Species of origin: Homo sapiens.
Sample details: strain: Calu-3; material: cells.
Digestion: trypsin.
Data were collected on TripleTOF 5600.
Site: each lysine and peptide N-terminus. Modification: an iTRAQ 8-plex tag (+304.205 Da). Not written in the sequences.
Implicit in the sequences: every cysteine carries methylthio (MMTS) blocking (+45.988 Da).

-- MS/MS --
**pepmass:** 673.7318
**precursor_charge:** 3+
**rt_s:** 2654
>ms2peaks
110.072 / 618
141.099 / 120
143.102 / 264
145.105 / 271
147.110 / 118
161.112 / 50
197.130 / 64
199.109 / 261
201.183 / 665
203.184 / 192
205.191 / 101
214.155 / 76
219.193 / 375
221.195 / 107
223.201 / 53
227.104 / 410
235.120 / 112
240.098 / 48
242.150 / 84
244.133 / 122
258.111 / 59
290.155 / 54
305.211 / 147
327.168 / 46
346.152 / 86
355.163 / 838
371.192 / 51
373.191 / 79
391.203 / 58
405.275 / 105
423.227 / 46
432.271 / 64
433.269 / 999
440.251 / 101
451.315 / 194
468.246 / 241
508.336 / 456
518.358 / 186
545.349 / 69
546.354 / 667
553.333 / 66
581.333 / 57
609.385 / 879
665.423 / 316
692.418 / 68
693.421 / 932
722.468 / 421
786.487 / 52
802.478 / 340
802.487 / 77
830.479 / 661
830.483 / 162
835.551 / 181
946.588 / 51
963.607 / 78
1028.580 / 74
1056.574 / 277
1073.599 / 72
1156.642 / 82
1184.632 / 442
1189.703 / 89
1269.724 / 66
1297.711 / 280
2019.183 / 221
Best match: QLFHPEQLITGK (0.75); QIFHPEQLITGK (0.25)
I/L variants: identical fragment masses.
Precursor neutral mass: 2018.174 Da
Peak annotations under the best match:
| m/z | ion |
|---|---|
| 110.072 | immonium H |
| 199.109 | int(PE-CO) |
| 214.155 | int(QL-CO) |
| 227.104 | int(PE) |
| 235.120 | int(HP) |
| 242.150 | int(QL) |
| 305.211 | cleaved tag |
| 371.192 | int(EQL) |
| 405.275 | a1 |
| 433.269 | b1 |
| 451.315 | y1 |
| 468.246 | int(PEQL) |
| 508.336 | y2 |
| 518.358 | a2 |
| 546.354 | b2 |
| 609.385 | y3 |
| 665.423 | a3 |
| 693.421 | b3 |
| 722.468 | y4 |
| 802.487 | a4 |
| 830.483 | b4 |
| 835.551 | y5 |
| 946.588 | y6-NH3 |
| 963.607 | y6 |
| 1028.580 | a6 |
| 1056.574 | b6 |
| 1156.642 | a7 |
| 1184.632 | b7 |
| 1189.703 | y8 |
| 1269.724 | a8 |
| 1297.711 | b8 |
| 2019.183 | parent |